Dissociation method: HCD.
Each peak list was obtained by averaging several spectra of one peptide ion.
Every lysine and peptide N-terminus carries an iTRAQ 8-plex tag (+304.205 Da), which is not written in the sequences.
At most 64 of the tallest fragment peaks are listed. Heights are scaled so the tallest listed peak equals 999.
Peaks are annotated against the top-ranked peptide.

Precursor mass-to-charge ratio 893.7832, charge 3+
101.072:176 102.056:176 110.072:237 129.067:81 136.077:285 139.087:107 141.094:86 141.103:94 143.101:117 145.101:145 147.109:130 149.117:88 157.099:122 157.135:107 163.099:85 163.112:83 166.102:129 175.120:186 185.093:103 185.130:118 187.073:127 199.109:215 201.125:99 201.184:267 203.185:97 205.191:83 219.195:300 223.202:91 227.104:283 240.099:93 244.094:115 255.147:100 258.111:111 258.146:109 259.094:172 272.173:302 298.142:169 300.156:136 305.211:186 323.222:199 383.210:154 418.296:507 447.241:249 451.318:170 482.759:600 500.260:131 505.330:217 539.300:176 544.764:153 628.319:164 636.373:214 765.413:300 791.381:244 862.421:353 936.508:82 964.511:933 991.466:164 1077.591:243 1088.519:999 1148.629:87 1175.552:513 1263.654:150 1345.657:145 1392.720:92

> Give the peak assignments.
- 101.07: Imm-Q
- 102.06: Imm-E
- 129.07: AG internal
- 136.08: Imm-Y
- 157.10: SP-CO internal
- 157.14: AI-CO internal
- 175.12: y1
- 185.09: SP internal
- 185.13: AI internal
- 187.07: AD internal
- 199.11: PE-CO internal
- 201.13: LS internal
- 227.10: PE internal
- 240.10: EQ-H2O internal
- 244.09: DAG internal
- 255.15: y2-NH3
- 258.11: EQ internal
- 258.15: GLS internal
- 272.17: y2
- 298.14: PEA internal
- 300.16: IAD internal
- 305.21: tag ion
- 418.30: b1
- 500.26: y4
- 505.33: b2
- 544.76: y9²⁺
- 628.32: y5
- 636.37: b3
- 765.41: b4
- 791.38: y6
- 862.42: y7
- 936.51: a6
- 964.51: b6
- 991.47: y8
- 1077.59: b7
- 1088.52: y9
- 1148.63: b8
- 1175.55: y10
- 1263.65: b9
- 1345.66: y12

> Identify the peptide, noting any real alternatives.
#1 LSMEQAIADAGLSPEAYQNNPR | near certain, 99%

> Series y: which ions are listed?
y1, y2, y4, y5, y6, y7, y8, y9, y10 and y12.

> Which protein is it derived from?
3-oxoacyl-[acyl-carrier-protein] synthase 1 (fabB, P0A953), residues 77 to 98.

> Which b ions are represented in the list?
b1, b2, b3, b4, b6, b7, b8 and b9.

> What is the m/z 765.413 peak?
Identity of m/z 765.413: b4 - the first 4 residues (LSME), charge 1+.